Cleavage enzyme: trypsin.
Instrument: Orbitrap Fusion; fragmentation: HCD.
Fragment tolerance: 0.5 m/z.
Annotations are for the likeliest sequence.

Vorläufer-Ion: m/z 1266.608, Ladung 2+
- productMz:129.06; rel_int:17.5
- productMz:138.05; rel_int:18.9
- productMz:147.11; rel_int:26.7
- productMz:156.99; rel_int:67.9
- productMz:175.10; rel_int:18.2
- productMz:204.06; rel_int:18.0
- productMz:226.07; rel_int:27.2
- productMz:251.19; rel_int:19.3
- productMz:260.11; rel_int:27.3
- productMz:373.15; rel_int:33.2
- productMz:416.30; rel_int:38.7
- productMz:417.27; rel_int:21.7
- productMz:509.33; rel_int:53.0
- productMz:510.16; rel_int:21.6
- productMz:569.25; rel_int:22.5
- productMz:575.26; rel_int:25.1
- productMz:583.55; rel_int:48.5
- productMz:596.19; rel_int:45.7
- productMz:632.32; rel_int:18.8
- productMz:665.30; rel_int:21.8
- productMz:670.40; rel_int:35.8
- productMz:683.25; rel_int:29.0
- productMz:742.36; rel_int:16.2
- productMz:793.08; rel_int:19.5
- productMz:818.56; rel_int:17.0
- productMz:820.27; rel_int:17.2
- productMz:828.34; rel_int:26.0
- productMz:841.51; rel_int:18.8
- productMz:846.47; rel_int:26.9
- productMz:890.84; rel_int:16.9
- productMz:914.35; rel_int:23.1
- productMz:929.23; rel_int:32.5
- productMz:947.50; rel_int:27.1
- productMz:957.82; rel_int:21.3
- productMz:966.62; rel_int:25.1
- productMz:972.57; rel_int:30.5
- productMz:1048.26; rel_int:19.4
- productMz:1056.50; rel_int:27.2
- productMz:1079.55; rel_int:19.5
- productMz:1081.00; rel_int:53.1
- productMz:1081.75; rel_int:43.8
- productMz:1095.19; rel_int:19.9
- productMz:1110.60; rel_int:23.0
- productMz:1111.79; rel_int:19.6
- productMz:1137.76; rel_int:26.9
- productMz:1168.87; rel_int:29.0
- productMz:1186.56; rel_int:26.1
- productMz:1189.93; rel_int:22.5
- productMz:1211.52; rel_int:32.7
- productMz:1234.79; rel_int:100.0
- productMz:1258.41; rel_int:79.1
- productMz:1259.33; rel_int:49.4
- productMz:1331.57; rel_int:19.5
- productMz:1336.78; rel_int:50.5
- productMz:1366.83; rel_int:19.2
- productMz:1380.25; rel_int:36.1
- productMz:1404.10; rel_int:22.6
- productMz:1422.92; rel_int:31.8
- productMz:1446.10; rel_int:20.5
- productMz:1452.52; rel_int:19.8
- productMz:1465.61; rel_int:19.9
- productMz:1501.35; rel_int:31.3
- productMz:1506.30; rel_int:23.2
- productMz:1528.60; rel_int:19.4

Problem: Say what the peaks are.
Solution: 147.11: y1 +K | 260.11: y2 +L | 373.15: y3 +I | 583.55: y5 +PI | 670.40: y6 +S | 1422.92: y14 | 1081.00: y20^2+ | 1137.76: y21^2+ +I | 509.33: b4 | 596.19: b5 +S | 683.25: b6 +S | 846.47: b7 +Y | 947.50: b8 +T | 1110.60: b9 +Y | 1211.52: b10 +T | 129.06: y1-H2O | 665.30: b6-H2O | 828.34: b7-H2O | 929.23: b8-H2O or y9 | 1258.41: p-NH3^2+ | 510.16: b4 M+1 | 1111.79: b9 M+1

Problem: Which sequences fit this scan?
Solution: {"[Acetyl]-TDIHSSYTYTGSM[Oxidation]TSATSPIILK": "secure"}